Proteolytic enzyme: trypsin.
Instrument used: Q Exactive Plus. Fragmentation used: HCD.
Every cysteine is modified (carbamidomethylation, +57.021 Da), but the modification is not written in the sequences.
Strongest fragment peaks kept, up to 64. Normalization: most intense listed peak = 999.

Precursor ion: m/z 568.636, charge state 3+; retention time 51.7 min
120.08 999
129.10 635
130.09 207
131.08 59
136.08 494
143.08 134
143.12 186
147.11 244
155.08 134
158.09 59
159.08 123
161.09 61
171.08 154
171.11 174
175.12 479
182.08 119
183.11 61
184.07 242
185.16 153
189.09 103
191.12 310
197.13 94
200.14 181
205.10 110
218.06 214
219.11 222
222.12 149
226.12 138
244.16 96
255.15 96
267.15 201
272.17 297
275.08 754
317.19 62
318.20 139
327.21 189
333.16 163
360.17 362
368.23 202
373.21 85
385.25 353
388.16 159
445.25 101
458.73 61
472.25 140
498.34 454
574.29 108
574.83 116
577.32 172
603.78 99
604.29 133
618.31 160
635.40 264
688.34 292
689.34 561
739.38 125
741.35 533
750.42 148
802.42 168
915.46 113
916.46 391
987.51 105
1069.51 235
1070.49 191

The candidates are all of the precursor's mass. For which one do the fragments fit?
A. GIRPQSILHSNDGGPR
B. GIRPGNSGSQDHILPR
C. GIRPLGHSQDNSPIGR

Option: B; peptide: GIRPGNSGSQDHILPR. b and y ion matches: 5 for A, 13 for B and 4 for C.

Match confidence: 99%
Labelled peaks: 175.12 -> y1, 272.17 -> y2, 385.25 -> y3, 498.34 -> y4, 635.40 -> y5, 318.20 -> y5(2+), 750.42 -> y6, 689.34 -> y13(2+), 171.11 -> b2, 327.21 -> b3, 739.38 -> b8, 1069.51 -> b11, 603.78 -> b12(2+), 158.09 -> y1-17, 255.15 -> y2-17, 368.23 -> y3-17, 577.32 -> b6-18, 143.12 -> a2, 604.29 -> b12(2+) isotope
Probably co-isolated: FANLNEQAAR, charge 2, m/z 567.29; its peaks: 219.11 -> b2, 317.19 -> y3, 333.16 -> b3, 445.25 -> y4, 574.29 -> y5, 688.34 -> y6, 915.46 -> y8